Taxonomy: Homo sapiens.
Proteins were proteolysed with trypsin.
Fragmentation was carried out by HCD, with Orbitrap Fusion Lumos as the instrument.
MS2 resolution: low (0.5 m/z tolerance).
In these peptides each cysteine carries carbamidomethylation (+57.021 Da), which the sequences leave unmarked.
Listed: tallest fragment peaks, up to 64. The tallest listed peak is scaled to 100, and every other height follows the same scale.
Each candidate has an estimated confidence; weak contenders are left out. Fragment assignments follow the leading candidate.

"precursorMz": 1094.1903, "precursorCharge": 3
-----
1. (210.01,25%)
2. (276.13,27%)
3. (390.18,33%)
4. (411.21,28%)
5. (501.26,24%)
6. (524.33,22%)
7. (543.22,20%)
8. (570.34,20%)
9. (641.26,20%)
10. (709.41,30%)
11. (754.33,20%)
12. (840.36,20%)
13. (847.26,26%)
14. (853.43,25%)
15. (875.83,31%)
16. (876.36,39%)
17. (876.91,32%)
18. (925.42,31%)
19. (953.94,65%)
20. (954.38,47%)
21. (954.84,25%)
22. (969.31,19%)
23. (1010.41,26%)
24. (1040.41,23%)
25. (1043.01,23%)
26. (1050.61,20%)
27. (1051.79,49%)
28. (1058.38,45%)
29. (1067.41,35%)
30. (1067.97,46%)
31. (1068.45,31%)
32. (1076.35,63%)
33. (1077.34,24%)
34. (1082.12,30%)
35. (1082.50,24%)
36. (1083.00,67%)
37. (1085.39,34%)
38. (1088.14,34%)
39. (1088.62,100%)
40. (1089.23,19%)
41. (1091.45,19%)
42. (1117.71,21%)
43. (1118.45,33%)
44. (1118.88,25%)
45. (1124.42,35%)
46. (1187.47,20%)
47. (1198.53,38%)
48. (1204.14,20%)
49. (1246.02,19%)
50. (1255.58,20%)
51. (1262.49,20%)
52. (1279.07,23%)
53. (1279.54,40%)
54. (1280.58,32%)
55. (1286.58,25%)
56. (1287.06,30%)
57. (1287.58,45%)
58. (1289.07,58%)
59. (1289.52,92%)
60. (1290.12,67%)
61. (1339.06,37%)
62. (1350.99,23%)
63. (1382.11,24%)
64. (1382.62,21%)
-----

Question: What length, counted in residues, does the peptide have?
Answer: 29 residues.

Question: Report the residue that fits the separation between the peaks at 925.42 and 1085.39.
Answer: Spacing 159.97 -> cysteine (C) with carbamidomethylation, residue mass 160.03.

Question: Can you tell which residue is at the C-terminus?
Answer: R (arginine).

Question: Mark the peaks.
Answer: 411.21 y_3 | 524.33 y_4 | 709.41 y_6 | 925.42 y_8 | 1085.39 y_9 | 543.22 y_9(2+) | 1198.53 y_10 | 847.26 y_14(2+) | 876.36 y_15(2+) | 953.94 y_17(2+) | 1010.41 y_18(2+) | 1067.97 y_19(2+) | 1124.42 y_20(2+) | 1246.02 y_22(2+) | 1289.52 y_23(2+) | 1339.06 y_24(2+) | 1382.11 y_25(2+) | 1051.79 y_28(3+) | 276.13 b_2 | 390.18 b_3 | 1287.06 b_23(2+) | 501.26 b_4-NH3 | 1088.14 parent-H2O(3+)

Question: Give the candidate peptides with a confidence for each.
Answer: QFNQSVSNELNIGVGTSFCLCTDGQLHVR
Certainty: confident

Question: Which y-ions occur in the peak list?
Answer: y3, y4, y6, y8, y9, y10, y14, y15, y17, y18, y19, y20, y22, y23, y24, y25 and y28.